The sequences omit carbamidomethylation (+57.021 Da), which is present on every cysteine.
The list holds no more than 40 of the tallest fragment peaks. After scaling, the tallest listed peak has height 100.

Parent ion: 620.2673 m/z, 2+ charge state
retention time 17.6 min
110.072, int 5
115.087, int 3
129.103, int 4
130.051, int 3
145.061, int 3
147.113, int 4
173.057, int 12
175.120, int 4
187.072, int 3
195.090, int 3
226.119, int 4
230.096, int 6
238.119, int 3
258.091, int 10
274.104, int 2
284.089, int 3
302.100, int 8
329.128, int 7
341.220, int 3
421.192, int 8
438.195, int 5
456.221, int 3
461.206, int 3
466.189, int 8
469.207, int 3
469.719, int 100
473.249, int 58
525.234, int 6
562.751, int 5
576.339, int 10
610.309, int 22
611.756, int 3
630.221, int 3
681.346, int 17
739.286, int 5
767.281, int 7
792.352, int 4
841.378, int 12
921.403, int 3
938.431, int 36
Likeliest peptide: DGEPCAHPNSR, probability 0.99
Mods: only the fixed ones
Chemical formula: C48H74N18O19S
Calculated mass: 1238.5098 Da
Precursor error: +8.2 ppm
Explained intensity: 88%
Cleavages seen: 8 of 10
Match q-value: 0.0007
Measured neutral mass: 1238.520 Da
Annotation: 469.719 (y(8)++), 473.249 (y(4)), 938.431 (y(8)), 610.309 (y(5)), 681.346 (y(6)), 841.378 (y(7)), 173.057 (b(2)), 258.091 (PC internal), 421.192 (y(7)++), 302.100 (b(3)), 466.189 (PCAH internal), 329.128 (PCA internal), 767.281 (b(7)), 525.234 (y(9)-H2O++), 230.096 (PC-CO internal), 562.751 (y(10)++), 739.286 (a(7)), 110.072 (Imm-H), 175.120 (y(1)), 611.756 (precursor-NH3++), 284.089 (b(3)-H2O), 145.061 (a(2)), 630.221 (b(6)), 187.072 (GE internal), 456.221 (y(4)-NH3), 461.206 (y(8)-NH3++), 921.403 (y(8)-NH3), 274.104 (a(3))

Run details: Source organism: Homo sapiens. The peptides result from digestion with trypsin. MS instrument: Q Exactive | fragmentation: HCD.